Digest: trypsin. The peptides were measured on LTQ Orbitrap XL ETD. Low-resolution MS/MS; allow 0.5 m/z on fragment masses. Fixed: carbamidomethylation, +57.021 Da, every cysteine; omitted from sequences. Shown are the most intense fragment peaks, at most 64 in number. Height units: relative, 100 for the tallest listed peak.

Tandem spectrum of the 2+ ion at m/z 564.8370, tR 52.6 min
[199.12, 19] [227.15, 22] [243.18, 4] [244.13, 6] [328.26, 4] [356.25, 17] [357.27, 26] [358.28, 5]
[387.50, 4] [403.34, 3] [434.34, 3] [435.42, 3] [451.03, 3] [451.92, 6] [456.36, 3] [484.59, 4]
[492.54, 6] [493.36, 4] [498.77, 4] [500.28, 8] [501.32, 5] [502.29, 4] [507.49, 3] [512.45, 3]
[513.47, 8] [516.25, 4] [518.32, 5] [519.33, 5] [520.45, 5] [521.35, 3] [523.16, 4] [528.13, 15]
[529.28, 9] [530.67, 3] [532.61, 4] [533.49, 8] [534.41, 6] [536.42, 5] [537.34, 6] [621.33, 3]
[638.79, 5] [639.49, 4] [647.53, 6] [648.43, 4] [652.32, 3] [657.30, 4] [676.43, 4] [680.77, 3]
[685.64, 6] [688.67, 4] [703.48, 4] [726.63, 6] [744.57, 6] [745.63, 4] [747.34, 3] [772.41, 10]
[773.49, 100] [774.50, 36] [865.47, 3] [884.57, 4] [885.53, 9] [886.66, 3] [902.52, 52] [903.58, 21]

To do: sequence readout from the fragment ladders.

The 2+ precursor at m/z 564.8370 corresponds to a neutral mass of 1127.659 Da.

y series, read from the C-terminus, starting from water plus a proton (19.018):
y2 244.13: +225.11 = maybe K/Q + P; order not shown
y3 357.27: +113.14 = L/I
y4 456.36: +99.09 = V
y6 676.43: +220.07 = maybe G + Y; order not shown
y7 773.49: +97.06 = P
y8 902.52: +129.03 = E
Step from the last y ion to MH+: 226.15 = maybe E + P, or L/I + L/I; order not shown

b ladder, starting at 1.007 for a proton, read from the N-terminus:
b2 227.15: +226.14 = maybe E + P, or L/I + L/I; order not shown
b3 356.25: +129.10 = E
b ion 772.41: +416.16 = a gap, not read here
b ion 885.53: +113.12 = L/I
Going from the last b ion to the whole peptide (MH+ minus water): 225.13 = maybe K/Q + P; order not shown

From these steps alone: [gap 226.14]EP[gap 220.07]VL[gap 225.11]. L is written for L/I.

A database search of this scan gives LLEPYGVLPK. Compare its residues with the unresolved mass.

LL weighs 226.168, for the gap of 226.14.
YG weighs 220.085, for the gap of 220.07.
PK weighs 225.148, for the gap of 225.11.
Peptide mass: 1127.659 Da (calculated).

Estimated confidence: very high
Labelled peaks:
- a2, 199.12
- b2, 227.15
- y2, 244.13
- a3, 328.26
- b3, 356.25
- y3, 357.27
- y3 isotope, 358.28
- y4, 456.36
- y6, 676.43
- b7, 772.41
- y7, 773.49
- y7 isotope, 774.50
- y8-H2O, 884.57
- b8, 885.53
- b8 isotope, 886.66
- y8, 902.52
- y8 isotope, 903.58